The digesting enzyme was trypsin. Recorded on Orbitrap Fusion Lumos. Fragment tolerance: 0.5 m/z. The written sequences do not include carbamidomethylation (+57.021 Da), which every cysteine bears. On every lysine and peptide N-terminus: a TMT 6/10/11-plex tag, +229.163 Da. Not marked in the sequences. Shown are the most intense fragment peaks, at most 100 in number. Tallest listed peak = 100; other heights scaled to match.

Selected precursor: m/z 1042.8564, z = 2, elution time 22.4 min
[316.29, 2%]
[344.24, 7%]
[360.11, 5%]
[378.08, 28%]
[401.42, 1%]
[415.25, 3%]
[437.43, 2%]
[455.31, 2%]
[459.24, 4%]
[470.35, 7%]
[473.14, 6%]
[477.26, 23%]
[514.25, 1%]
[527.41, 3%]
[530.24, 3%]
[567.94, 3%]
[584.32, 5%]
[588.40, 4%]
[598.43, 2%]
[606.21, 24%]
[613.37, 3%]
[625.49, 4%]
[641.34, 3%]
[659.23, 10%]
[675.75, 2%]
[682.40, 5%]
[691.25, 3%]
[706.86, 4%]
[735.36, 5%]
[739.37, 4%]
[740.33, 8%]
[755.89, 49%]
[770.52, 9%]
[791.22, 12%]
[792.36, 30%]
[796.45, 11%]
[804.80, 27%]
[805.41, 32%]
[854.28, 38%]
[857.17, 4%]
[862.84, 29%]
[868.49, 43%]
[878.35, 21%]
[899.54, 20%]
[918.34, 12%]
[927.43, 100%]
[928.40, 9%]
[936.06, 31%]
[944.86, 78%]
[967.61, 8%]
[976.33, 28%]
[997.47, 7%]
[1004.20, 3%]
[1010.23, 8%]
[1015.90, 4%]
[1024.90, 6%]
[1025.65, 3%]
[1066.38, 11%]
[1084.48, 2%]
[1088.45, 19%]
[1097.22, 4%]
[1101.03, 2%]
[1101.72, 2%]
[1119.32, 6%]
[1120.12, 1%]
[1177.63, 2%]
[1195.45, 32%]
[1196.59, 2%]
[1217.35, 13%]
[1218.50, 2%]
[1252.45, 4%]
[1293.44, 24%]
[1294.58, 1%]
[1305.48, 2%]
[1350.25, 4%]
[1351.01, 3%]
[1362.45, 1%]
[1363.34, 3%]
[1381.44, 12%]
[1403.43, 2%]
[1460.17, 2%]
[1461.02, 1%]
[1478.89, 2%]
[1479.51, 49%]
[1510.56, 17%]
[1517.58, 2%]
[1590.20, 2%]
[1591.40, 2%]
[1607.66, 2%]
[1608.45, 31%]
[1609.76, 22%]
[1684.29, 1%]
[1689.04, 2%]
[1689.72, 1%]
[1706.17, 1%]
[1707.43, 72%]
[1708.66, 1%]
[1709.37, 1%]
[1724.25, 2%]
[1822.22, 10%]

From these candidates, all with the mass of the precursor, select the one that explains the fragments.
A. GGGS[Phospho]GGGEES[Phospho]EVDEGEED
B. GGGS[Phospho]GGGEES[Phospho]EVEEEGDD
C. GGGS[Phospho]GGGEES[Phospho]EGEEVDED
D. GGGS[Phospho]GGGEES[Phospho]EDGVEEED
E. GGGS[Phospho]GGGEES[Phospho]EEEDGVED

Answer: C

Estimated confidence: confident, 99%
Fragment annotation:
316.29 → a2
344.24 → b2
360.11 → y3-H2O
378.08 → y3
459.24 → y4-H2O
470.35 → b4-H3PO4
477.26 → y4
527.41 → b5-H3PO4
584.32 → b6-H3PO4
606.21 → y5
625.49 → b5
641.34 → b7-H3PO4
682.40 → b6
735.36 → y6
739.37 → b7
770.52 → b8-H3PO4
792.36 → y7
868.49 → b8
899.54 → b9-H3PO4
997.47 → b9
1066.38 → b10-H3PO4
1088.45 → y9
1119.32 → y10-H3PO4
1195.45 → b11-H3PO4
1196.59 → b11-H3PO4 iso1
1217.35 → y10
1218.50 → y10 iso1
1252.45 → b12-H3PO4
1293.44 → b11
1294.58 → b11 iso1
1305.48 → y12-H3PO4
1362.45 → y13-H3PO4
1381.44 → b13-H3PO4
1403.43 → y12
1479.51 → b13
1510.56 → b14-H3PO4
1608.45 → b14
1609.76 → b15-H3PO4
1707.43 → b15